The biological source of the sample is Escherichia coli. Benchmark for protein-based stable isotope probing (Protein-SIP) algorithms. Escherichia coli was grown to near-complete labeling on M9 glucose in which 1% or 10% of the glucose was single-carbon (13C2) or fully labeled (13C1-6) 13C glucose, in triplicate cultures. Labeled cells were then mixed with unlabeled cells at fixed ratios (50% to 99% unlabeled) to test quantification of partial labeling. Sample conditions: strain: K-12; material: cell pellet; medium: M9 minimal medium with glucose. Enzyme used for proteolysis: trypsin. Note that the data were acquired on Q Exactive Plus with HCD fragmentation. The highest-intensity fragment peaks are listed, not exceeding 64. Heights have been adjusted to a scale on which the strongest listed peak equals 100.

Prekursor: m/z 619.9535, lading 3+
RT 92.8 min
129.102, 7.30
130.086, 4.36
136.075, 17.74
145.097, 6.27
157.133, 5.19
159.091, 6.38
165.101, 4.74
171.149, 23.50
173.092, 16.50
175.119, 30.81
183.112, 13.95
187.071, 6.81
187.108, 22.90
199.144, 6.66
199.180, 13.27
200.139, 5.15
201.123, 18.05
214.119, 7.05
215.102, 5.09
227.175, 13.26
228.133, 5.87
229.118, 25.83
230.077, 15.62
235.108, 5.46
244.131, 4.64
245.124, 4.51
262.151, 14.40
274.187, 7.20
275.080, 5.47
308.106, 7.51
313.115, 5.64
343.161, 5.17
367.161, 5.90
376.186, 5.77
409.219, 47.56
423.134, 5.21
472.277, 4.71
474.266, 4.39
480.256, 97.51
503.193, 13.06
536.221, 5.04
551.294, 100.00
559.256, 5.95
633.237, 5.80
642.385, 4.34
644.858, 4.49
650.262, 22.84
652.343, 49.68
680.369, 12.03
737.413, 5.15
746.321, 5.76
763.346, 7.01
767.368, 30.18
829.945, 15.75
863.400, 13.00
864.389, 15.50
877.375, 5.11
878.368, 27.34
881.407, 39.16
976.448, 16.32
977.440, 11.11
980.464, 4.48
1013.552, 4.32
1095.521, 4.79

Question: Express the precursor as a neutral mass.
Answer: (m/z − 1.00728) × 3 = 1856.839 Da.

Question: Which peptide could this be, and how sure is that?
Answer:
* LDFC[Carbamidomethyl]NLDVNDTAAFSR - 99%

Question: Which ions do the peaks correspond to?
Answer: y1 +R 175.119; y2 +S 262.151; y3 +F 409.219; y4 +A 480.256; y5 +A 551.294; y6 +T 652.343; y7 +D 767.368; y8 +N 881.407; b2 +LD 229.118; b3 +F 376.186; b4 +C[Carbamidomethyl] 536.221; b5 +N 650.262; b6 +L 763.346; b7 +D 878.368; b8 +V 977.440; y2-NH3 245.124; y8-H2O 863.400; y8-NH3 864.389; b5-NH3 633.237; b6-NH3 746.321; a2 201.123; int. TA-CO 145.097; int. TA 173.092; int. DV-CO 187.108; int. NL-CO 200.139; int. VN 214.119; int. DV 215.102; int. NL 228.133; int. ND 230.077; int. FS 235.108; int. TAA 244.131; int. C[Carbamidomethyl]N 275.080; int. FC[Carbamidomethyl] 308.106; int. NLD 343.161; int. DFC[Carbamidomethyl] 423.134; int. C[Carbamidomethyl]NLD 503.193

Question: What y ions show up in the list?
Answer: y1, y2, y3, y4, y5, y6, y7 and y8.

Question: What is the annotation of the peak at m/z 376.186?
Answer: Identity of m/z 376.186: b3 - the first 3 residues (LDF), charge 1+.

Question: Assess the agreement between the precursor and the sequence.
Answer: Taking 619.9527 as the calculated m/z, the error equals +1.3 ppm.